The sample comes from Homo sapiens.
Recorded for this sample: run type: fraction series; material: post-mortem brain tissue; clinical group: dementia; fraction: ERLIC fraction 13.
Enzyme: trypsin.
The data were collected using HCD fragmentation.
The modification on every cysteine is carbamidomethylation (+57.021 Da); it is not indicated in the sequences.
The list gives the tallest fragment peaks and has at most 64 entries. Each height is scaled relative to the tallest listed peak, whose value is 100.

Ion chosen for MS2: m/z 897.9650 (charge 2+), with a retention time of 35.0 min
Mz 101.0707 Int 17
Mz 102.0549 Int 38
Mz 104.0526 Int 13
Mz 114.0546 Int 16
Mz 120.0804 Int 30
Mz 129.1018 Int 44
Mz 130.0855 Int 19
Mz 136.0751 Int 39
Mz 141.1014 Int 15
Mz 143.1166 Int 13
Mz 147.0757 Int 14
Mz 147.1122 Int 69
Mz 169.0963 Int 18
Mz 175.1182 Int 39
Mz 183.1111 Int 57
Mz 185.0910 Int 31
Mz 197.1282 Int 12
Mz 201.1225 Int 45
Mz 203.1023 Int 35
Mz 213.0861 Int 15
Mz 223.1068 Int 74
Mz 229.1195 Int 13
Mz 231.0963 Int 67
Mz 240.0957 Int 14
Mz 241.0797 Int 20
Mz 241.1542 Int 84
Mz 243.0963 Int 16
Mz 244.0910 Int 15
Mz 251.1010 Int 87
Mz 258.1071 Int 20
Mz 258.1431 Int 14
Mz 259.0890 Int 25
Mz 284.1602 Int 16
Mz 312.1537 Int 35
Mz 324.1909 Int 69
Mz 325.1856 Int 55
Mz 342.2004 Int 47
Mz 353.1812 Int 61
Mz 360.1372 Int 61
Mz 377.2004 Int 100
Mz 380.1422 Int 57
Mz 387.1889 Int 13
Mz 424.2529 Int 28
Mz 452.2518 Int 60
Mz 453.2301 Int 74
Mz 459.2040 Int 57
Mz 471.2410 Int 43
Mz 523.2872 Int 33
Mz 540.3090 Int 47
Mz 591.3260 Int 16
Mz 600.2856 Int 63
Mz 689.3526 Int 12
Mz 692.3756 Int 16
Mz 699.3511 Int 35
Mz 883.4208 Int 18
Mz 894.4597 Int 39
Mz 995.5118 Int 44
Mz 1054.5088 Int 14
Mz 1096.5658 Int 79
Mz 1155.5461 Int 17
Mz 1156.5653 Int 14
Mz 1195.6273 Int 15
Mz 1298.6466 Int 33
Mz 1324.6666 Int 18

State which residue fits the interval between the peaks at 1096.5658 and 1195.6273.
Taking the difference yields 99.0615, in agreement with valine (V), residue mass 99.0684.

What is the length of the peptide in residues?
Its length is 16 residues.

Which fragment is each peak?
- 102.05: imm. E
- 129.10: y1-H2O
- 130.09: y1-NH3
- 147.11: y1
- 241.15: b2
- 258.14: y2-H2O
- 324.19: b3-H2O
- 342.20: b3
- 360.14: int(TEE)
- 377.20: y3
- 453.23: b4-H2O
- 459.20: int(VTEE)
- 471.24: b4
- 591.33: y5
- 600.29: b5
- 692.38: y6
- 699.35: b6
- 883.42: b8-H2O
- 894.46: y8
- 995.51: y9
- 1096.57: y10
- 1195.63: y11
- 1324.67: y12

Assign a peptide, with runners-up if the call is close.
* (+42.01)-VVTEEVTTTTTTITEK [99%]

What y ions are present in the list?
y1, y3, y5, y6, y8, y9, y10, y11 and y12.

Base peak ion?
m/z 377.2004 is due to y3, that is, the last 3 residues (TEK), charge 1+.

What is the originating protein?
Ankyrin-2 (ANK2, Q01484), residues 815 to 830.

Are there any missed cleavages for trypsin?
There are none.